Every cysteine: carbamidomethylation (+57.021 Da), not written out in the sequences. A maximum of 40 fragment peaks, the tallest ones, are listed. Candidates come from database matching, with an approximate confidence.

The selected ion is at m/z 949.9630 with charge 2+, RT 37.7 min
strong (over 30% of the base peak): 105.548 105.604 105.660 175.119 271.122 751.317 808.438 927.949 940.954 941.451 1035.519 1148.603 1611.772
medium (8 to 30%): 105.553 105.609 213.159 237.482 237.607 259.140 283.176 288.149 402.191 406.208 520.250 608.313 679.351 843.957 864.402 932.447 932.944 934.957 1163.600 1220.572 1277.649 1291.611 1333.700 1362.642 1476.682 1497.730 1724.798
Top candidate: MRNGYELSPTAAANFTR
Match probability: 0.99
Theoretical neutral mass: 1897.9105 Da | Taxon: Homo sapiens | Stretches of unproven order: M1-R2, G4-Y5, S8-A11, F15-T16
Assignments: 175.119 -> y1, 259.140 -> y2-17, 271.122 -> b2-17, 288.149 -> b2, 402.191 -> b3, 406.208 -> y3-17, 520.250 -> y4-17, 608.313 -> y5, 679.351 -> y6, 751.317 -> b6, 864.402 -> b7, 940.954 -> precursor-18^2, 941.451 -> precursor-17^2, 1035.519 -> y10, 1148.603 -> y11, 1220.572 -> b11, 1277.649 -> y12, 1291.611 -> b12, 1362.642 -> b13, 1476.682 -> b14, 1497.730 -> y14, 1611.772 -> y15, 1724.798 -> b16

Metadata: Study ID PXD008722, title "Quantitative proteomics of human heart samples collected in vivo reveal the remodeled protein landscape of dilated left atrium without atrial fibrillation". Organism: Homo sapiens. Experimental condition: material: right atrium biopsy; clinical group: mitral valve regurgitation; fraction: 11. Digest: trypsin. The measurements used Q Exactive as the mass spectrometer and HCD for fragmentation.